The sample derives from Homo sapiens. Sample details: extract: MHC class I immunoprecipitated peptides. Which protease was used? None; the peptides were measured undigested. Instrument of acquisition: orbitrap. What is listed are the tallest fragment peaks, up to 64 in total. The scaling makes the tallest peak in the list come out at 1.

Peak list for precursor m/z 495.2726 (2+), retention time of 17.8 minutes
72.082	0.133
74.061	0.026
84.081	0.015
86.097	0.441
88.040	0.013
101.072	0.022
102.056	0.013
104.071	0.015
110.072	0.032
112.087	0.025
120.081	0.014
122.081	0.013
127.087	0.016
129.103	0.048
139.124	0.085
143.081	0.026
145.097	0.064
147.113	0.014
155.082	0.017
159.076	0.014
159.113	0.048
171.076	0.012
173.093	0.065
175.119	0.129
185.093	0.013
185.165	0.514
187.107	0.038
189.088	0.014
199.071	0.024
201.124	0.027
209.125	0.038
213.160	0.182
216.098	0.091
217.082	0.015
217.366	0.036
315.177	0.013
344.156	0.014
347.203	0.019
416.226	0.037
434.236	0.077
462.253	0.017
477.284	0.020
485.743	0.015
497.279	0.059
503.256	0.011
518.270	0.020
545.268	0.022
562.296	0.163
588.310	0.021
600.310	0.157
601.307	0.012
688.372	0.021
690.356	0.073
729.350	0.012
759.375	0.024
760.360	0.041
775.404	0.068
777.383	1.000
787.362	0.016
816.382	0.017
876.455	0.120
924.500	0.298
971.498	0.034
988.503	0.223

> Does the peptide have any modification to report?
No modifications to list.

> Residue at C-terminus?
It is arginine (R).

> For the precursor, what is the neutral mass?
M = (m/z − 1.00728) × 2 = 988.531 Da.

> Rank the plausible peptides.
IVSQQSTAR, 99%

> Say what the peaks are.
  72.08 imm. V
  74.06 imm. T
  86.10 imm. L/I
  101.07 imm. Q
  112.09 imm. R-NH3
  145.10 int. TA-CO
  155.08 int. TA-H2O
  159.11 int. VS-CO
  171.08 int. ST-H2O
  173.09 int. TA
  175.12 y1+
  185.17 a2+
  187.11 int. VS
  189.09 int. ST
  213.16 b2+
  216.10 int. SQ
  344.16 int. SQQ
  347.20 y3+
  416.23 y4-H2O+
  434.24 y4+
  545.27 y5-NH3+
  562.30 y5+
  690.36 y6+
  759.38 y7-H2O+
  760.36 y7-NH3+
  777.38 y7+
  876.46 y8+

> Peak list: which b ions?
b2.